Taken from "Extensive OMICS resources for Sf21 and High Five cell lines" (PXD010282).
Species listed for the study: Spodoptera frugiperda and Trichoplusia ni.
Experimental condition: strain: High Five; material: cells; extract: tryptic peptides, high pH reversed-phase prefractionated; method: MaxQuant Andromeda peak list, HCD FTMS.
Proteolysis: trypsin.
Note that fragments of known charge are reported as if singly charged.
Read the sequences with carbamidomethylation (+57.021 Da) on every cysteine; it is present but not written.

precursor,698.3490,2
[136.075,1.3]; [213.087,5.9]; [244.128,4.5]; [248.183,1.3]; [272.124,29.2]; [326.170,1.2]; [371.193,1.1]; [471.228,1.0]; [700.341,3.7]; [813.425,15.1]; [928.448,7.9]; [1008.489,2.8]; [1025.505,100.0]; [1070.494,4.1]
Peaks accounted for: 700.341 (y5) | 813.425 (y6) | 928.448 (y7) | 1025.505 (y8) | 272.124 (b2) | 371.193 (b3) | 244.128 (a2) | 213.087 (internal-PD) | 326.170 (internal-PDL) | 136.075 (imm Y)
Match: (+43.01)-DLVPDLTNFYR - 85%; else another sequence or form - 15%
Modifications: carbamylation on the N-terminus; Molecular formula: C63H94N16O20; Mass error: +0.3 ppm; Intensity explained: 95%